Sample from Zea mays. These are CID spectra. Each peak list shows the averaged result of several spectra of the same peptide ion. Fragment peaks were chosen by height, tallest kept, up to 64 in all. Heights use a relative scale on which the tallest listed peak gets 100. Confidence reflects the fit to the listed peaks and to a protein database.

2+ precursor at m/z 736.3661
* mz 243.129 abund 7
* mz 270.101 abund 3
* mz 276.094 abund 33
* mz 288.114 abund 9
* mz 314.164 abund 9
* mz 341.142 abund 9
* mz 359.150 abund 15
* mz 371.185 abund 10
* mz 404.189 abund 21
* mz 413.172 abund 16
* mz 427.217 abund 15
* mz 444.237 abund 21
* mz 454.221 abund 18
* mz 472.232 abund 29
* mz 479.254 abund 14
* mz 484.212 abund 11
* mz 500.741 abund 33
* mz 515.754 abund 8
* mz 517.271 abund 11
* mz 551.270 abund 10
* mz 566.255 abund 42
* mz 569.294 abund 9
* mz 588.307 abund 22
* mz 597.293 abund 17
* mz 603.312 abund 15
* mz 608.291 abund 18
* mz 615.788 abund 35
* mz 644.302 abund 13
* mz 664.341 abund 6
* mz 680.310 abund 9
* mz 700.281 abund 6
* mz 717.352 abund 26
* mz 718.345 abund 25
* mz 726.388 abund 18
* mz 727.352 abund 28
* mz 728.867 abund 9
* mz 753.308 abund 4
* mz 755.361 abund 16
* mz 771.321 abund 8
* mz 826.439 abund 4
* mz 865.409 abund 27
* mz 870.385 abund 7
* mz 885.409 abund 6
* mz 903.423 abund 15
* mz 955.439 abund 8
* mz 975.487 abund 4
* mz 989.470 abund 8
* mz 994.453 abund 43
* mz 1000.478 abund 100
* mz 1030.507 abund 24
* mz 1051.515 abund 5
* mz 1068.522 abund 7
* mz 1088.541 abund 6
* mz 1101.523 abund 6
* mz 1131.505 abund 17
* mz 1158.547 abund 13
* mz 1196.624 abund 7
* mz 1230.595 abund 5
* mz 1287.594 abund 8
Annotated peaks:
243.129  IE internal
270.101  EGT-H2O internal
276.094  y2
288.114  EGT internal
314.164  b3
371.185  b4
404.189  y3
413.172  PWE internal
444.237  a5
454.221  b5-H2O
472.232  b5
484.212  PWEA internal
500.741  y8++
517.271  y4
551.270  y9++
569.294  b6
588.307  y5
597.293  PWEAL internal
644.302  y11++
717.352  y6
727.352  prec-H2O++
755.361  b7
885.409  y7-H2O
903.423  y7
955.439  b9
1000.478  y8
1068.522  b10
1101.523  y9
1158.547  y10
1196.624  b11
1287.594  y11
Likeliest peptide: AIEGTPWEALKPC[+57.0215]
Estimated confidence: near certain
Not ruled out: none close
Mods: carbamidomethylation on C13; Molecular formula: C66H102N16O20S; Theoretical neutral mass: 1470.7177 Da; Backbone bonds with an ion: 10 of 12